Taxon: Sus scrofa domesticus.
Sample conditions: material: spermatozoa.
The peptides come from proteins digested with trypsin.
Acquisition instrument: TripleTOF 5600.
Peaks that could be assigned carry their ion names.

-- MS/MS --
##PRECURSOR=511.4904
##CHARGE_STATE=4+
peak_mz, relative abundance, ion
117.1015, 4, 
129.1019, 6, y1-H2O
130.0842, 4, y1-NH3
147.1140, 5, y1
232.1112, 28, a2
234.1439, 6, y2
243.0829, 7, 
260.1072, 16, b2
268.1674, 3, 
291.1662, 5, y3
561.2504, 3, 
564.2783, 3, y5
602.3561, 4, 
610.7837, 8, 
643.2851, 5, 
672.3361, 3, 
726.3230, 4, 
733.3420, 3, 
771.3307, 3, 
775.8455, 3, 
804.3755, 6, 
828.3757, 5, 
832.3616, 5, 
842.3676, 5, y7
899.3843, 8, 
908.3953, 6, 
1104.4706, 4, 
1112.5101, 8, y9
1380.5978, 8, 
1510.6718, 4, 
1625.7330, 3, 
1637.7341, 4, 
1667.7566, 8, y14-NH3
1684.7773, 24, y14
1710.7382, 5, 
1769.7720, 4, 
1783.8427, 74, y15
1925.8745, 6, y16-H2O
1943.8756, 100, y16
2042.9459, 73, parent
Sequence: VC(cam)VSAERENRYDC(cam)LGSK [0.99]
Chemical formula: C82H135N27O30S2
Precursor error: +0.8 ppm
Matched intensity: 76%
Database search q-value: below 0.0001
Species: Sus scrofa
Measured neutral mass: 2041.932 Da